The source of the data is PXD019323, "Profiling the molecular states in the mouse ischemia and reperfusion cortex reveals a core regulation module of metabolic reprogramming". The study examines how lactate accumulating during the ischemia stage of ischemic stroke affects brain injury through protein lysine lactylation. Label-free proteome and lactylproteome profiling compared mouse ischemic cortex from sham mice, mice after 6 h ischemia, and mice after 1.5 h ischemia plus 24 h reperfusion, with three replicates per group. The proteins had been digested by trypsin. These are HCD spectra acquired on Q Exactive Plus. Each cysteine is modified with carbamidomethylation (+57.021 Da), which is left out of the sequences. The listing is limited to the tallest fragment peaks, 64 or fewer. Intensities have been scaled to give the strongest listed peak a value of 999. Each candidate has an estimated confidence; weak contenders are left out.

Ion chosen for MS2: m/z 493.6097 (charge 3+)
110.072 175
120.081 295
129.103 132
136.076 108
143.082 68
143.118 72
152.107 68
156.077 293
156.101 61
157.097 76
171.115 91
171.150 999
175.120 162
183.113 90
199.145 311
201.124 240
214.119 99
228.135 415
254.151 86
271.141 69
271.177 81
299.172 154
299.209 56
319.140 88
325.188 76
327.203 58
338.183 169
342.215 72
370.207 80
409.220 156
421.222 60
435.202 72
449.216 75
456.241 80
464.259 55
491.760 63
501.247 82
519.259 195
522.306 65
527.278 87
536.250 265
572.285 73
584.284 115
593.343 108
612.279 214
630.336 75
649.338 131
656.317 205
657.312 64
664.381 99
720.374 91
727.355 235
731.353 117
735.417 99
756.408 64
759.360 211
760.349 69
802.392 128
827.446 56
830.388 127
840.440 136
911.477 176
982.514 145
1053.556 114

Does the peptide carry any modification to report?
Yes - lactylation on K12.

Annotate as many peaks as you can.
156.077 (y1 +H) | 319.140 (y2 +Y) | 519.259 (y3 +K[Lactyl]) | 656.317 (y4 +H) | 727.355 (y5 +A) | 840.440 (y6 +L) | 911.477 (y7 +A) | 456.241 (y7^2+) | 982.514 (y8 +A) | 491.760 (y8^2+) | 1053.556 (y9 +A) | 527.278 (y9^2+) | 199.145 (b2 +VV) | 327.203 (b4 +AG) | 501.247 (y3-18) | 171.150 (a2) | 299.209 (a4) | 214.119 (internal AAA) | 228.135 (internal VAG) | 299.172 (internal AGVA) | 409.220 (internal AHK[Lactyl]) | 522.306 (internal LAHK[Lactyl]) | 572.285 (internal AHK[Lactyl]Y) | 110.072 (H immonium) | 136.076 (Y immonium)

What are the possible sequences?
1. VVAGVAAALAHK[Lactyl]YH 90%

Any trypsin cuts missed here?
None were missed.

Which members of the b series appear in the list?
b2 and b4.